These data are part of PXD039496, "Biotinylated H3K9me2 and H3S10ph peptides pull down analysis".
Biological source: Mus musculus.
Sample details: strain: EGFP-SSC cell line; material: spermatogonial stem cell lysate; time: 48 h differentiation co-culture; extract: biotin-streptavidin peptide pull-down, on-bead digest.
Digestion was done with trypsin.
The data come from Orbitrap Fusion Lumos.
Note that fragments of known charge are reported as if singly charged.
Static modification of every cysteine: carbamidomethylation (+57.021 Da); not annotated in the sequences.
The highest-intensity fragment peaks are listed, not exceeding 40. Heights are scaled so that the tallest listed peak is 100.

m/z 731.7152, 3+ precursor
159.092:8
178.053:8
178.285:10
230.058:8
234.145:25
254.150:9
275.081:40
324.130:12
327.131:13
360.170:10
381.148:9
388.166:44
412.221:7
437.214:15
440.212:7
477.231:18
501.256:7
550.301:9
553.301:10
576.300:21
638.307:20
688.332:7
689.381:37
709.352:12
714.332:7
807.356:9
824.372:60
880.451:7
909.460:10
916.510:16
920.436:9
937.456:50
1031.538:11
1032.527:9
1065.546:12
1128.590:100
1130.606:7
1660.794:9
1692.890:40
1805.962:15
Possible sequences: {"CNILHADIKPDNILVNESK": "confident"}
Modified residues: only the fixed ones | Chemical formula: C94H157N27O31S | Theoretical neutral mass: 2192.1260 Da | Bonds covered: 14 of 18 | Residues whose order the peaks leave open: C1-N2, N12-I13, N16-E17, S18-K19
Identified fragments:
y_2 234.145
b_2 275.081
internal-HAD 324.130
internal-PDN 327.131
a_3 360.170
b_3 388.166
internal-LHAD 437.214
internal-PDNI 440.212
y_4 477.231
internal-PDNIL 553.301
y_5 576.300
b_5 638.307
y_6 689.381
b_6 709.352
b_7 824.372
a_8 909.460
y_8 916.510
b_8-17 920.436
b_8 937.456
y_9 1031.538
b_9 1065.546
y_10 1128.590
y_15 1692.890
y_16 1805.962